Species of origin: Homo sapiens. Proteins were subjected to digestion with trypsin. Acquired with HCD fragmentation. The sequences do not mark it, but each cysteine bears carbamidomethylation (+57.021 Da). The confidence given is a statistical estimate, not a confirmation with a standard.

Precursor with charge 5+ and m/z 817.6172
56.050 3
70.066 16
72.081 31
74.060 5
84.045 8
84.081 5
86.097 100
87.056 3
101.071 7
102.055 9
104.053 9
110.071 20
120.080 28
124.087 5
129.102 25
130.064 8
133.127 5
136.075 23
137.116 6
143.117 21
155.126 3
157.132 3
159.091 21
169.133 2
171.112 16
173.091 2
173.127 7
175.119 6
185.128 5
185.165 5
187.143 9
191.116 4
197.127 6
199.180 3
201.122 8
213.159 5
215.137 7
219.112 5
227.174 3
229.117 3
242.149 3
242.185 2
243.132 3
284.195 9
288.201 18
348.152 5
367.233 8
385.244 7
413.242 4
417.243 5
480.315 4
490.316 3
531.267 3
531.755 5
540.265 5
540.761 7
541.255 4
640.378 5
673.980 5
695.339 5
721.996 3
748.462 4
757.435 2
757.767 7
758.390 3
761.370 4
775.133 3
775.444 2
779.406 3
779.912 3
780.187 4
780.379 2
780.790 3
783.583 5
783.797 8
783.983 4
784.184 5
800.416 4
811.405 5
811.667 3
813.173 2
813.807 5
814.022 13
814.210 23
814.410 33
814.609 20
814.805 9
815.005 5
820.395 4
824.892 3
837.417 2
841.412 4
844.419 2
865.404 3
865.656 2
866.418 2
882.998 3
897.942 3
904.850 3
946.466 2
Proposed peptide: GILTLKYPIEHGIITNWDDMEKIWHHTFYNELR as its M+1 isotope [0.55] / GILTLKYPIEHGIITN(deam)WDDMEKIWHHTFYNELR [0.25] / GILTLKYPIEHGIITNWDDMEKIWHHTFYN(deam)ELR [0.10]
Measured neutral mass: 4083.050 Da (M+1 peak)
Assignments, assuming the first: imm. P (70.066), imm. T (74.060), imm. E-H2O (84.045), imm. K-NH3 (84.081), imm. L/I (86.097), imm. N (87.056), imm. E (102.055), imm. M (104.053), imm. H (110.071), imm. F (120.080), imm. Y (136.075), a2 (143.117), imm. W (159.091), b2 (171.112), y1 (175.119), int. LT-CO (187.143), int. LT-H2O (197.127), int. IL-CO (199.180), int. LT (215.137), int. IL (227.174), int. LK (242.185), int. IE (243.132), b3 (284.195), y2 (288.201), b4-H2O (367.233), b4 (385.244), y3 (417.243), b5-H2O (480.315), y8-NH3++ (531.755), y8++ (540.265), prec-H2O^5 (813.807), y6 (841.412)